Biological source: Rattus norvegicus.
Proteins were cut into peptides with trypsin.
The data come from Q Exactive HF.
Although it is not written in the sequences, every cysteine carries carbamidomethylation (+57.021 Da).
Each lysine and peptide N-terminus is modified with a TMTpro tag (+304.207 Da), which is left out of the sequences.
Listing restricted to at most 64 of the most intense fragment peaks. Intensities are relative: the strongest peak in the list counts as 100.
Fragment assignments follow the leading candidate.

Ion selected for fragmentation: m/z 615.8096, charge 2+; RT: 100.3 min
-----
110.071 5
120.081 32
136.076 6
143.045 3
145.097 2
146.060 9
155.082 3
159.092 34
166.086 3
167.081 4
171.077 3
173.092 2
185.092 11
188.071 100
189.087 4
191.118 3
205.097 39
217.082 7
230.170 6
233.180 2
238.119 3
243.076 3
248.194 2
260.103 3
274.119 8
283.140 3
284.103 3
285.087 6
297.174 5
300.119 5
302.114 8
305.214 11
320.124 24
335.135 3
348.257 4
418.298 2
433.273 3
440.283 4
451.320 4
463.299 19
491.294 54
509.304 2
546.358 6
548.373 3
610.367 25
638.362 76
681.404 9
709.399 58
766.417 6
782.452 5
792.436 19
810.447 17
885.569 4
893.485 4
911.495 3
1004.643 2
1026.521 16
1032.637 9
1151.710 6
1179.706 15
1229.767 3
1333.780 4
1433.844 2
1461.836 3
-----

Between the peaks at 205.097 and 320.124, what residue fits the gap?
Delta = 115.027; match: aspartate (D) (residue mass 115.027).

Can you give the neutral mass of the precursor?
M = (m/z − 1.00728) × 2 = 1229.605 Da.

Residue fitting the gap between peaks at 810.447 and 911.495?
The gap amounts to 101.048; the matching residue is threonine (T) at residue mass 101.048.

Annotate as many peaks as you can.
205.097 y1+ +W; 320.124 y2+ +D; 491.294 b1+ +W; 638.362 b2+ +F; 709.399 b3+ +A; 810.447 b4+ +T; 911.495 b5+ +T; 1026.521 b6+ +D; 302.114 y2-H2O+; 792.436 b4-H2O+; 893.485 b5-H2O+; 463.299 a1+; 610.367 a2+; 681.404 a3+; 782.452 a4+; 145.097 int(AT-CO); 155.082 int(AT-H2O); 173.092 int(AT); 189.087 int(TD-CO); 217.082 int(TD); 120.081 imm. F; 159.092 imm. W; 305.214 tag ion

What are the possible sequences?
WFATTDW 99%